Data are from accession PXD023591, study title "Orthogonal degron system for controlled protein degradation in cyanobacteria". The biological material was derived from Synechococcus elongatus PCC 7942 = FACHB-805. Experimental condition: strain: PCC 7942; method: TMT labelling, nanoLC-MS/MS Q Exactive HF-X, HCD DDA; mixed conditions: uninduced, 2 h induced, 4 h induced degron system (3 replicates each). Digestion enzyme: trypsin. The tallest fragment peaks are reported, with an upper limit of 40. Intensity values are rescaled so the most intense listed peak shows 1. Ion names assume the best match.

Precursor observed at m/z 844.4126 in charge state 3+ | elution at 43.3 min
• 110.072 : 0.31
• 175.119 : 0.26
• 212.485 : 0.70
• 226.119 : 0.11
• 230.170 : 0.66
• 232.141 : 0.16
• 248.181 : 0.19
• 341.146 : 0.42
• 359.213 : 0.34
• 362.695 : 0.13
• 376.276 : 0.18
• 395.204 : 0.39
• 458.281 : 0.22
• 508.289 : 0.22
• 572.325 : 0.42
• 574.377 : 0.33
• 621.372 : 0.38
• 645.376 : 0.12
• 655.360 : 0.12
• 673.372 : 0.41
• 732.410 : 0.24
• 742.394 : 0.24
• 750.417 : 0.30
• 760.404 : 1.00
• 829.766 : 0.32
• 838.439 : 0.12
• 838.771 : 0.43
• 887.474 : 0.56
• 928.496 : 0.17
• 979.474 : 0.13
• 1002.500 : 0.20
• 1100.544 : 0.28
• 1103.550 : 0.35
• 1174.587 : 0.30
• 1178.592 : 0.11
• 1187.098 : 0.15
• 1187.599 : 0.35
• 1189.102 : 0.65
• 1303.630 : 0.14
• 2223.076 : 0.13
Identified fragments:
175.119	y1 +R
232.141	y2 +G
395.204	y3 +Y
508.289	y4 +I
621.372	y5 +L
750.417	y6 +E
887.474	y7 +H
1002.500	y8 +D
1103.550	y9 +T
1174.587	y10 +A
1303.630	y11 +E
359.213	b1 +(tmt)-E
458.281	b2 +V
572.325	b3 +N
673.372	b4 +T
760.404	b5 +S
928.496	b7 +PA
1100.544	b9 +GD
732.410	y6-H2O
655.360	b4-H2O
742.394	b5-H2O
645.376	a4
226.119	int(PAG)
341.146	int(PAGD)
110.072	imm(H)
230.170	cleaved tag
Hits:
1) (tmt)-EVNTSPAGDQEATDHELIYGR - 99%
Modified residues: a TMT 6/10/11-plex tag on the N-terminus | Intensity explained: 68% | Bond coverage: 18 of 20 | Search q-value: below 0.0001 | Neutral mass: 2530.216 Da | Residues whose order the peaks leave open: P6-A7, G8-D9